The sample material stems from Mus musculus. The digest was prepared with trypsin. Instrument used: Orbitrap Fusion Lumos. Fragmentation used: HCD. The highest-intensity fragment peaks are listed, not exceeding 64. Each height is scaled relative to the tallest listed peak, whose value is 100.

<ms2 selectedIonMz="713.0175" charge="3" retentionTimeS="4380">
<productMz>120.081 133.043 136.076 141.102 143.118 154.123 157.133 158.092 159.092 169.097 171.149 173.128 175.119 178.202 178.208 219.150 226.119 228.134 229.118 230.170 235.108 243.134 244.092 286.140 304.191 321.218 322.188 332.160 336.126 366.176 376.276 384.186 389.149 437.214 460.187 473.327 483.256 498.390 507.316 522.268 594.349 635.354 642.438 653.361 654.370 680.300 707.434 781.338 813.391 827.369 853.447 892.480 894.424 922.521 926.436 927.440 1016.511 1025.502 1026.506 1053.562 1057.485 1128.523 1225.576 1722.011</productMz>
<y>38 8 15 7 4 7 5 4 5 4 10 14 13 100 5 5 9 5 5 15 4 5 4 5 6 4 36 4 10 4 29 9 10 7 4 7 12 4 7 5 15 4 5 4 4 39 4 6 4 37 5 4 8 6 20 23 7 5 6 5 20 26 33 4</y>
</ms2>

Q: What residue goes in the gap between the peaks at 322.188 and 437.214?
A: A residue mass of 115.027, that of aspartate (D), matches the observed gap of 115.026.

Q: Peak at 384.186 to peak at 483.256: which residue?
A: Observed 99.070, residue mass 99.068, matched to valine (V).

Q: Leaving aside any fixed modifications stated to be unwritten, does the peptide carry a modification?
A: Yes. Modification list: carbamidomethylation on C8.

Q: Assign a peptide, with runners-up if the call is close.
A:
#1 TGPQVGLC[Carbamidomethyl]LDAVVFGGEDFR [99%]

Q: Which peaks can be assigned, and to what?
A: {"imm(F)": 120.081, "imm(C(cam))": 133.043, "y1-NH3+": 158.092, "y1+": 175.119, "a3+": 228.134, "GGE internal": 244.092, "DAV internal": 286.140, "y2+": 322.188, "b4-H2O+": 366.176, "b4+": 384.186, "C[Carbamidomethyl]LD internal": 389.149, "y3+": 437.214, "C[Carbamidomethyl]LDA internal": 460.187, "b5+": 483.256, "b6-H2O+": 522.268, "b7-H2O+": 635.354, "b7+": 653.361, "y6+": 680.300, "b8+": 813.391, "y7+": 827.369, "y8+": 926.436, "y9+": 1025.502}

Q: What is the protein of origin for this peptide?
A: Citramalyl-CoA lyase, mitochondrial (Clybl, Q8R4N0), residues 187 to 206.